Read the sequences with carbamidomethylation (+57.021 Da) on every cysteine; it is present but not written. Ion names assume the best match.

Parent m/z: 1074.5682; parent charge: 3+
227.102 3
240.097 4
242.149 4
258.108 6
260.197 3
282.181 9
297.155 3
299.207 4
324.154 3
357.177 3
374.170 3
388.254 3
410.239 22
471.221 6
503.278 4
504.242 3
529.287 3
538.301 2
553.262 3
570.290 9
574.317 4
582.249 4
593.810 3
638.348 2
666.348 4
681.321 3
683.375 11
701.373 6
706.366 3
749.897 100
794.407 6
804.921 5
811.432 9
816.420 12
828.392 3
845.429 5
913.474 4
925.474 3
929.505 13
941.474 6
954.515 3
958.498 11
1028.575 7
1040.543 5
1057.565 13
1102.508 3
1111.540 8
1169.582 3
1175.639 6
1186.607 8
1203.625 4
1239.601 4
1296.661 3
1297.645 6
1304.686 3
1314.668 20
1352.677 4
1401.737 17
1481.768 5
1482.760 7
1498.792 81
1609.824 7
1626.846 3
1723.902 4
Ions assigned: 227.102 internal PE, 240.097 internal EQ-H2O, 242.149 internal LQ, 258.108 internal EQ, 260.197 y2, 282.181 internal PAL, 297.155 internal QPA, 324.154 internal PPE, 357.177 internal VEQ, 374.170 internal PEF, 388.254 y3, 410.239 internal QPAL, 471.221 internal PPEF, 503.278 y4, 504.242 internal QFVE, 553.262 b6-NH3, 570.290 b6, 574.317 y5, 666.348 b7-NH3, 683.375 b7, 701.373 y12²⁺, 749.897 y13²⁺, 794.407 b8-NH3, 804.921 y14-H2O²⁺, 811.432 b8, 816.420 y7, 929.505 y8, 941.474 b9-NH3, 954.515 y17²⁺, 958.498 b9, 1028.575 y9, 1040.543 b10-NH3, 1057.565 b10, 1169.582 b11-NH3, 1175.639 y10, 1186.607 b11, 1296.661 b12-H2O, 1297.645 b12-NH3, 1304.686 y11, 1314.668 b12, 1401.737 y12, 1481.768 y13-NH3, 1482.760 b14, 1498.792 y13, 1609.824 y14-NH3, 1626.846 y14, 1723.902 b16
Top candidate: LVGDANLQFVEQPALQPPEFVINQADQLK, probability 99%
PTMs: none | Error: +1.8 ppm | Intensity explained: 89% | Protein: GTP-binding nuclear protein (RAN, D7G7A6) | Neutral mass: 3220.683 Da

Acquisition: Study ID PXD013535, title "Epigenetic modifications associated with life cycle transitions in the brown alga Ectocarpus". Material from Ectocarpus siliculosus was analysed. Experimental condition: strain: Ec32; material: histones from isolated nuclei; extract: acid-extracted histones, SDS-PAGE gel band, protease digest. The digesting enzyme was trypsin. Tandem mass spectra were obtained on Q Exactive HF-X by means of HCD fragmentation.